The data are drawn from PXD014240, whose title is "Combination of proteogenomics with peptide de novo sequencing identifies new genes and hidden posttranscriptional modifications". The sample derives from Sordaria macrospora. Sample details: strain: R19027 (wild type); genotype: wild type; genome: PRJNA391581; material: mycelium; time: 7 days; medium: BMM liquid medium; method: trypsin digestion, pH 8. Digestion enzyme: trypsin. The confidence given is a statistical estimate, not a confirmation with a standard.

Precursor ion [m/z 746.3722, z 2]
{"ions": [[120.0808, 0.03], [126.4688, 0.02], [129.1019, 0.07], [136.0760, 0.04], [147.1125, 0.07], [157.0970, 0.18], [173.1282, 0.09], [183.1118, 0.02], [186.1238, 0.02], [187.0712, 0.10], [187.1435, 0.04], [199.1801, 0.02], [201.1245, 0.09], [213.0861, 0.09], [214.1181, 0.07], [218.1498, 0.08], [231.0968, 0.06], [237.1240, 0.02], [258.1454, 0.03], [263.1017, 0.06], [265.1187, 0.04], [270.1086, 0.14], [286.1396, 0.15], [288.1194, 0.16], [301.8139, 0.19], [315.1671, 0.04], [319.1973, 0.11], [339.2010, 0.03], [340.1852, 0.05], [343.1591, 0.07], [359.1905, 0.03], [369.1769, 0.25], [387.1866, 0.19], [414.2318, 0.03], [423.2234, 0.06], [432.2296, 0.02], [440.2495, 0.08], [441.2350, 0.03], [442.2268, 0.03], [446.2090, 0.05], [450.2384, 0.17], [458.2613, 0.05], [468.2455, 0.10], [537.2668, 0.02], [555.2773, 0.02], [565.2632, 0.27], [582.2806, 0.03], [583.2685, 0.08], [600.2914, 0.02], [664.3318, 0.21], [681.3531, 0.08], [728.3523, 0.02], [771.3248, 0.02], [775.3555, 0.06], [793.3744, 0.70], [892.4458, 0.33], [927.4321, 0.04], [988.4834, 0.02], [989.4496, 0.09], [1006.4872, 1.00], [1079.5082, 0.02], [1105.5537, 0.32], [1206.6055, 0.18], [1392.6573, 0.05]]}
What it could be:
* VGETVNVEVDMTAK (prob. 99%)
Chemical formula: C62H106N16O24S
Error: +0.8 ppm
Bonds covered: 13 of 13
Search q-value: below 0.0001
Protein match: Riboflavin synthase (SMACR_05191, A0A8S8ZVS3)
Protein positions: 187-200
Observed mass: 1490.730 Da
Order not shown by the fragments: none
Ions assigned:
a2 129.1019
y1 147.1125
b2 157.0970
int. VN-CO 186.1238
int. GE 187.0712
y2-NH3 201.1245
int. ET-H2O 213.0861
int. VN 214.1181
y2 218.1498
int. ET 231.0968
a3 258.1454
int. GET-H2O 270.1086
b3 286.1396
int. GET 288.1194
int. TVN 315.1671
y3 319.1973
int. NVE 343.1591
a4 359.1905
b4-H2O 369.1769
b4 387.1866
int. TVNV 414.2318
y4-H2O 432.2296
int. VNVE 442.2268
y4 450.2384
b5-H2O 468.2455
y5 565.2632
b6-NH3 583.2685
y6 664.3318
b7-H2O 681.3531
y7 793.3744
y8 892.4458
y9-H2O 988.4834
y9 1006.4872
y10 1105.5537
y11 1206.6055
y13 1392.6573